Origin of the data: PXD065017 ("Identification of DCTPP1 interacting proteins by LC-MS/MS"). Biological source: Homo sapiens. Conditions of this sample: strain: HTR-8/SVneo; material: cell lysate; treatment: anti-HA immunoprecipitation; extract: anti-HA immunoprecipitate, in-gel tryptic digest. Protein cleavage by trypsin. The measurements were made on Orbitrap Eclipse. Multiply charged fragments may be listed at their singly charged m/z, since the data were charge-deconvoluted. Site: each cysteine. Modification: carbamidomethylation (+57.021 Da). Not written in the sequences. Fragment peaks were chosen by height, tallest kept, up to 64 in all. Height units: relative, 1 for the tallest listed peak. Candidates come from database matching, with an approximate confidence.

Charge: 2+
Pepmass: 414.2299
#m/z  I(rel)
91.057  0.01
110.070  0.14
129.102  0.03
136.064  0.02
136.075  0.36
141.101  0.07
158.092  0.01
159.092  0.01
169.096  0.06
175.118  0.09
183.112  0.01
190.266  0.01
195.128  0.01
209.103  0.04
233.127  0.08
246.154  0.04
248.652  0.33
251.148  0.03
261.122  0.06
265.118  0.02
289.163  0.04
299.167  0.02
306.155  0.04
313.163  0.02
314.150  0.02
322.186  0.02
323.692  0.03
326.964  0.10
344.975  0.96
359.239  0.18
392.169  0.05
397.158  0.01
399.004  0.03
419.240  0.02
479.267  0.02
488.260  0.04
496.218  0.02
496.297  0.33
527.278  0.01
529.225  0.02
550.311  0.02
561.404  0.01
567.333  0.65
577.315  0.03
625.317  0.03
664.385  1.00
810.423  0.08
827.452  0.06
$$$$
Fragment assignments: 175.12 = y1 +R | 246.15 = y2 +A | 359.24 = y3 +L | 496.30 = y4 +H | 248.65 = y4++ | 567.33 = y5 +A | 664.39 = y6 +P | 261.12 = b2 +YP | 158.09 = y1-NH3 | 479.27 = y4-NH3 | 550.31 = y5-NH3 | 314.15 = b3-H2O | 233.13 = a2 | 827.45 = precursor | 141.10 = internal-PA-CO | 169.10 = internal-PA | 209.10 = internal-AH | 251.15 = internal-HL | 306.16 = internal-PAH | 322.19 = internal-AHL | 419.24 = internal-PAHL | 110.07 = imm. H | 136.08 = imm. Y
Call: YPAHLAR (99%)
Formula: C38H58N12O9 | Calculated mass: 826.4450 Da | Error: +0.3 ppm | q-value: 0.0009 | Precursor neutral mass: 826.445 Da | Residues whose order the peaks leave open: none